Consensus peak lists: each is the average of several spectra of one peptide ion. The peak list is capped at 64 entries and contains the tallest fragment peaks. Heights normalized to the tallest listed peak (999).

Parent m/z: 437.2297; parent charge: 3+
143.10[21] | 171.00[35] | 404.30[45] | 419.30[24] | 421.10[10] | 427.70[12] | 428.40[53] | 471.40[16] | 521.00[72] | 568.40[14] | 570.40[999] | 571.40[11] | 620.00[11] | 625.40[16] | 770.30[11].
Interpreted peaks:
m/z 521.00: y10^2+
m/z 570.40: y11^2+ +V
m/z 171.00: b2 +AV
m/z 143.10: a2
Possible identities:
1. AVVVHAGEDDLGK 0.90
Mods: none | Monoisotopic mass: 1308.6674 Da | Matched intensity: 83% | Backbone bonds with an ion: 2 of 12 | From protein: Extracellular superoxide dismutase [Cu-Zn] (Sod3, Q08420) | Position in protein: 184-196 | Residues the ladder does not order: A1-V2, V4-K13

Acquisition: This sample is of Rattus norvegicus origin. The fragmentation method was CID. Fragment m/z values are accurate only to about 0.5.